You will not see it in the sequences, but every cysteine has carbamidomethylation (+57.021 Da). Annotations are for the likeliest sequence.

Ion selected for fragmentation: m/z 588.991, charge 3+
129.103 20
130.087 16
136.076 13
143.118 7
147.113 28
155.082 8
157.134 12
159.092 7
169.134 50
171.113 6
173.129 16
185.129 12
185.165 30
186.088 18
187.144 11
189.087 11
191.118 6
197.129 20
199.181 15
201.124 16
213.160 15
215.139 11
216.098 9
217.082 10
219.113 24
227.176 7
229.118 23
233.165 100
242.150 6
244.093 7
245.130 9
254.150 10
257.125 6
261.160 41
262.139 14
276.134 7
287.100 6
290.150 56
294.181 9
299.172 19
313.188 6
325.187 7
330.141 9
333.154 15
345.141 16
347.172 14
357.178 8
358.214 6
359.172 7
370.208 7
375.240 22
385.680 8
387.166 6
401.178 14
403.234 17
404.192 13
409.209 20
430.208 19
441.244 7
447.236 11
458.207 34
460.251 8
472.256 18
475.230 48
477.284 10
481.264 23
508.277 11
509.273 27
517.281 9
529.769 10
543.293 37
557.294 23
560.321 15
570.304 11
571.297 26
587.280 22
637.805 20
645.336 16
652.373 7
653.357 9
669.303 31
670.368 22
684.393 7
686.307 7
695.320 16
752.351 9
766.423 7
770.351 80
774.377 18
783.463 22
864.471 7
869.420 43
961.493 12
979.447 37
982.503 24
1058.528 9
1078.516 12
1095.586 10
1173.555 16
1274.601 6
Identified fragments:
m/z 770.351: y7
m/z 869.420: y8
m/z 669.303: y6
m/z 185.165: a2
m/z 147.113: y1
m/z 509.273: y5
m/z 982.503: y9
m/z 557.294: b5
m/z 783.463: b7
m/z 129.103: y1-H2O
m/z 345.141: TNE internal
m/z 130.087: y1-NH3
m/z 213.160: b2
m/z 1095.586: y10
m/z 294.181: y2
m/z 216.098: GSA internal
m/z 653.357: b6-NH3
m/z 357.178: NEI internal
m/z 385.680: y7++
m/z 652.373: b6-H2O
Candidate: VLTNEIILVTCGSAFK
Probability correct: 99%
Monoisotopic mass: 1763.9492 Da
Explained intensity: 25%
From protein: Elongation factor G (fusA, Q7N9B2)
Location: 256-271
Precursor neutral mass: 1763.951 Da
Residues the ladder does not order: V1-L2, T3-E5, G12-A14

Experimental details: The sample under study is from Photorhabdus laumondii. Proteins were proteolysed with trypsin. Instrument for these spectra: Q Exactive.